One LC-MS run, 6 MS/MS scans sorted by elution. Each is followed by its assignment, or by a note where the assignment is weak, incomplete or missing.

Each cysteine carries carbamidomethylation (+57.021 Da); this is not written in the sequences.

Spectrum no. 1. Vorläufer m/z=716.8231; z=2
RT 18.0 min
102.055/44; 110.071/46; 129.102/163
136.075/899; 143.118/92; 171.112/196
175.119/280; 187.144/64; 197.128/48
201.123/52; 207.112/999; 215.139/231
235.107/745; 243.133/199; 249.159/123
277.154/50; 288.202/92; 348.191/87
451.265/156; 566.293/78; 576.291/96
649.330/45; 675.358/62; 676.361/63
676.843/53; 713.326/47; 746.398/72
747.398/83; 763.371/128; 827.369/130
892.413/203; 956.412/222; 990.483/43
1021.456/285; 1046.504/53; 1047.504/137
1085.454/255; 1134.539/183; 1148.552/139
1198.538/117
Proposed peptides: unidentified

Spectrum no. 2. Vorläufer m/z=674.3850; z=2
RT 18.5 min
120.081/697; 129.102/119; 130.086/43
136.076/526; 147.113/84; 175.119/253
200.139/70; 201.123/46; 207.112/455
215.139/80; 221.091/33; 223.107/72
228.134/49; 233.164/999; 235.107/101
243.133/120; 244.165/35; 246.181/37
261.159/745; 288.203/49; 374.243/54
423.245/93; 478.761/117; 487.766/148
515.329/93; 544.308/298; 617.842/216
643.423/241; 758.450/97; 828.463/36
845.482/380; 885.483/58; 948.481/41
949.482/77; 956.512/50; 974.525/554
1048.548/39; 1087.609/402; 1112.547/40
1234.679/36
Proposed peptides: no peptide assigned

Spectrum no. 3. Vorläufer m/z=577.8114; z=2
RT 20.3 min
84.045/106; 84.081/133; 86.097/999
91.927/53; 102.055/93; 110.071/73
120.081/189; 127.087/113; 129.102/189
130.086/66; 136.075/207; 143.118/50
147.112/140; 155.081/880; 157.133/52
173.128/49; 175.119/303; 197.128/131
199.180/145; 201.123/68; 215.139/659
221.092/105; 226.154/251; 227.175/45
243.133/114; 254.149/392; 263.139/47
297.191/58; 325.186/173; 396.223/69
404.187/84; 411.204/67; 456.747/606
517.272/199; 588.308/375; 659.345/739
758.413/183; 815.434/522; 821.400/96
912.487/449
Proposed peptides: none found

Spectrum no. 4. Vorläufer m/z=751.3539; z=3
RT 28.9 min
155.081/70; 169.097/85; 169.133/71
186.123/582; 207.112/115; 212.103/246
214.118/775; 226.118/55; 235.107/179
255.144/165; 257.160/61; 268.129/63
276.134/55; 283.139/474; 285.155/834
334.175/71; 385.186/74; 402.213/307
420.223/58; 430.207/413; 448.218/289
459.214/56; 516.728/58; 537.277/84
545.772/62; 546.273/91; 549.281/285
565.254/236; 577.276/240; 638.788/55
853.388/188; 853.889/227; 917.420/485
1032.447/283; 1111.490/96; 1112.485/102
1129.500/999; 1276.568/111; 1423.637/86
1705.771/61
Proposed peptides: no peptide assigned

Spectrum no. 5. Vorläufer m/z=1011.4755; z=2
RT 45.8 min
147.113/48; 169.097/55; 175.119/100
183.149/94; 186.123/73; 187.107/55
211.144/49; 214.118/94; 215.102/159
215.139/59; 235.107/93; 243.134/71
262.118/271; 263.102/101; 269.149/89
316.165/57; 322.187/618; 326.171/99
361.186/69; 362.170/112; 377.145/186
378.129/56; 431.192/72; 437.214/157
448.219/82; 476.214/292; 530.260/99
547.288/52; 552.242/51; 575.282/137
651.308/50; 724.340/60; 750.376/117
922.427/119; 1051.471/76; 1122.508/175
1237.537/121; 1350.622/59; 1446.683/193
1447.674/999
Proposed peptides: unidentified
Seems to contain ions of: VDFNVPLDAEGNVVDDFR, charge 2, m/z 1010.98; its peaks: y1 175.119, b2 215.102, y2 322.187, b3 362.170, y3 437.214, b4 476.214, y4 552.242, b5 575.282, y5 651.308, y6 750.376, y13 1446.683

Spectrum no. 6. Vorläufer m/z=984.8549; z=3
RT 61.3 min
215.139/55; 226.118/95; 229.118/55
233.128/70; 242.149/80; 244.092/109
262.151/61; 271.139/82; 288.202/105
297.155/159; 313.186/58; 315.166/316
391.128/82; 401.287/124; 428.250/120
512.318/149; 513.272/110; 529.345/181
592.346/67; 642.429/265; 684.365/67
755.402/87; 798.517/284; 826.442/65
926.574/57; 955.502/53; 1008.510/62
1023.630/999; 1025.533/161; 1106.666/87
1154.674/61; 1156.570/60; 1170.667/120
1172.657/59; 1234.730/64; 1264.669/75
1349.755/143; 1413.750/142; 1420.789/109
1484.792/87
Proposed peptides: none found

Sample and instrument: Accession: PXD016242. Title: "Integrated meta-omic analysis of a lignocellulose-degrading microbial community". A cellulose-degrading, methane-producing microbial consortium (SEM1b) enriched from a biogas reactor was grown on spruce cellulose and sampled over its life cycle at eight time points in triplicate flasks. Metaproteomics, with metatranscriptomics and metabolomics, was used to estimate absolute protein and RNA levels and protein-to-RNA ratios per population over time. The peptides result from digestion with trypsin. MS instrument: Q Exactive | fragmentation: HCD.